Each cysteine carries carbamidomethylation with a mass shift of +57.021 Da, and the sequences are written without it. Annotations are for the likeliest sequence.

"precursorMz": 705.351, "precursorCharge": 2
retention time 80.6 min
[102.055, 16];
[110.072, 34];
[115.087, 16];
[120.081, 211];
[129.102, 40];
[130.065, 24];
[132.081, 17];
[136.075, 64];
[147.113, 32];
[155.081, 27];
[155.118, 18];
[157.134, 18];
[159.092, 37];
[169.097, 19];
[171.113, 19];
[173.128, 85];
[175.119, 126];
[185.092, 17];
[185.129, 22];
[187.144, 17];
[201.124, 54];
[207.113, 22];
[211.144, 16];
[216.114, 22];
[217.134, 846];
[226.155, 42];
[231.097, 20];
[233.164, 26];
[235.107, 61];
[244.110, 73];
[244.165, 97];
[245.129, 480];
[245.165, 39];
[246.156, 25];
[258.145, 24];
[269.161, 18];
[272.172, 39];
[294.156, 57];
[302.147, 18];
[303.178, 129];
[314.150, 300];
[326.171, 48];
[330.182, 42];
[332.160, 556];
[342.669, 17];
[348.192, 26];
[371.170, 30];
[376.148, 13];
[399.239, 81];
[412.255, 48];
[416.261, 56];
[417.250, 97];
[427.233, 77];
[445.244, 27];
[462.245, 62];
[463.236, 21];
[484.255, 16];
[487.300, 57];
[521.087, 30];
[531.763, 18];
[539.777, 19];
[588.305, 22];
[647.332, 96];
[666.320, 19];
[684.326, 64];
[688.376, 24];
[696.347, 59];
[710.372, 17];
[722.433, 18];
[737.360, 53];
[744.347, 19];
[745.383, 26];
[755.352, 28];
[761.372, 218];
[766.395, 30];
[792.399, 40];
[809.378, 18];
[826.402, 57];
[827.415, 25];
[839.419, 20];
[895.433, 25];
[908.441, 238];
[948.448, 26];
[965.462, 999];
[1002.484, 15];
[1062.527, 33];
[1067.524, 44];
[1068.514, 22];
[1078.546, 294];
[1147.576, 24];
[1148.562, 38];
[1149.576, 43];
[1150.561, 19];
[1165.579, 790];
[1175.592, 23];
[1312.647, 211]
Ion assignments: {"175.119": "y1", "246.156": "y2", "303.178": "y3", "416.261": "y4", "487.300": "y5", "647.332": "y6", "761.372": "y7", "908.441": "y8", "965.462": "y9", "1078.546": "y10", "539.777": "y10^2+", "1165.579": "y11", "1312.647": "y12", "245.129": "b2", "332.160": "b3", "445.244": "b4", "399.239": "y4-NH3", "744.347": "y7-NH3", "1147.576": "y11-H2O", "1148.562": "y11-NH3", "314.150": "b3-H2O", "427.233": "b4-H2O", "484.255": "b5-H2O", "217.134": "a2", "417.250": "a4", "696.347": "precursor-H2O^2+", "157.134": "internal AL-CO", "171.113": "internal IG", "173.128": "internal SI-CO", "185.129": "internal AL", "201.124": "internal SI", "207.113": "internal FS-CO", "235.107": "internal FS", "258.145": "internal SIG", "330.182": "internal FSI-H2O", "348.192": "internal FSI", "120.081": "immonium F"}
Peptide candidates:
* PFSIGFNCALGAR: 0.99
Modifications: only the fixed ones
Molecular formula: C63H96N18O17S
Theoretical neutral mass: 1408.6922 Da
Bonds covered: 12 of 12
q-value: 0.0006
Observed mass: 1408.687 Da

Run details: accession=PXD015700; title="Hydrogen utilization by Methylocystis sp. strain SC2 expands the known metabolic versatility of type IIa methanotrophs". The sample was obtained from Methylocystis hydrogenophila. Digestion: trypsin. Note that the instrument was Q Exactive.